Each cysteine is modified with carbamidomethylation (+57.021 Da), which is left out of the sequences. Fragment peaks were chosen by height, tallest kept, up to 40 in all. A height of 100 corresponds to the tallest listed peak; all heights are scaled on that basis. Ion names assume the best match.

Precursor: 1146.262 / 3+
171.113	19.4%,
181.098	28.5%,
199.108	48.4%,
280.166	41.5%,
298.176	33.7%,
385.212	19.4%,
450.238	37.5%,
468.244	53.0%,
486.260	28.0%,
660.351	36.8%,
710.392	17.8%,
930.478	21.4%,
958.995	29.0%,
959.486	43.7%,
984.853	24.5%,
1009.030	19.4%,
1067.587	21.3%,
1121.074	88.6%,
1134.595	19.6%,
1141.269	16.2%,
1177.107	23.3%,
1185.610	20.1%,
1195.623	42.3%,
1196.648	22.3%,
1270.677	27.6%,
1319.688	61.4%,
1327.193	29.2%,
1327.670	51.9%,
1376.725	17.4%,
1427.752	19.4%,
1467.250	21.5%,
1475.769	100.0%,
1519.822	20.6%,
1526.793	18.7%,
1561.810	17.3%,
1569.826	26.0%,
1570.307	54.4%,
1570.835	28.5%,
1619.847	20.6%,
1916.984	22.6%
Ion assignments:
1319.688: y13
660.351: y13 2+
1561.810: y15 +EL
930.478: y18 2+ +PSN
1916.984: y19 +G
958.995: y19 2+
1121.074: y23 2+
1327.193: y27 2+
1376.725: y28 2+ +V
1475.769: y30 2+ +PT
1569.826: y32 2+ +ST
199.108: b2 +PT
298.176: b3 +V
385.212: b4 +S
486.260: b5 +T
1067.587: b11
1195.623: b12 +Q
1519.822: b16
1467.250: y30-NH3 2+
181.098: b2-H2O
280.166: b3-H2O
468.244: b5-H2O
171.113: a2
Likeliest peptide: PTVSTPTVNAVQPGAVGPSNELPGMSGRGAQLFAK as its M+1 isotope
Estimated probability: 90%
Next best: none close
Formula: C149H243N43O48S
Backbone bonds with an ion: 12 of 34
Neutral mass: 3435.764 Da (M+1 peak)

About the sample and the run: The sample material stems from Homo sapiens. Enzyme: trypsin. The peptide ions were fragmented by HCD.